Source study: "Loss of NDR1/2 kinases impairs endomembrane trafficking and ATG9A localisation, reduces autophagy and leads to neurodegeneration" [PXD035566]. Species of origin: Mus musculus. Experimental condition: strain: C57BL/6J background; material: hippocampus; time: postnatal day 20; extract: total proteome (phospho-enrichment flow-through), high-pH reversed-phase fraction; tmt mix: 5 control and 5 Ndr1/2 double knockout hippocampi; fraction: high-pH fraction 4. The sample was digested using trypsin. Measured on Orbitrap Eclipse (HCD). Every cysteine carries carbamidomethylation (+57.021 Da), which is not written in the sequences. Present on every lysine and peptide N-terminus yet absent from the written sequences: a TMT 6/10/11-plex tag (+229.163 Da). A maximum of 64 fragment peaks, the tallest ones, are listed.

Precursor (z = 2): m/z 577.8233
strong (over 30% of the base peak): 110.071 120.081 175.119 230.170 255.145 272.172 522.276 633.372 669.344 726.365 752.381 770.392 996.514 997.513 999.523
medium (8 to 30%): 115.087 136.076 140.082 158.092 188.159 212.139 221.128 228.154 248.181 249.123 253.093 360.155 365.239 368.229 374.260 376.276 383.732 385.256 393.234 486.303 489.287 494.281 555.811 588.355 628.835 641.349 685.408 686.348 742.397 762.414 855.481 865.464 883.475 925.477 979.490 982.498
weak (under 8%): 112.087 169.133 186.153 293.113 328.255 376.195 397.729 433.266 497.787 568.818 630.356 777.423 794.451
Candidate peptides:
* YEFTLPR (prob. 0.99)
Modifications: only the fixed ones
Molecular formula: C52[13C]4H84N11[15N]O14
Calculated monoisotopic mass: 1153.6334 Da
Error: -1.2 ppm
Explained intensity: 60%
Source protein: Protein shisa-7 (Shisa7, Q8C3Q5)
Order not fixed by the main ion series: none
Marked peaks: 112.09 -> R-NH3 immonium | 120.08 -> F immonium | 136.08 -> Y immonium | 158.09 -> y1-NH3 | 175.12 -> y1 | 221.13 -> FT-CO internal | 230.17 -> whole tag | 249.12 -> FT internal | 255.15 -> y2-NH3 | 272.17 -> y2 | 365.24 -> a1 | 368.23 -> y3-NH3 | 385.26 -> y3 | 393.23 -> b1 | 486.30 -> y4 | 494.28 -> a2 | 522.28 -> b2 | 568.82 -> precursor-H2O²⁺ | 633.37 -> y5 | 641.35 -> a3 | 669.34 -> b3 | 742.40 -> a4 | 752.38 -> b4-H2O | 762.41 -> y6 | 770.39 -> b4 | 855.48 -> a5 | 865.46 -> b5-H2O | 883.48 -> b5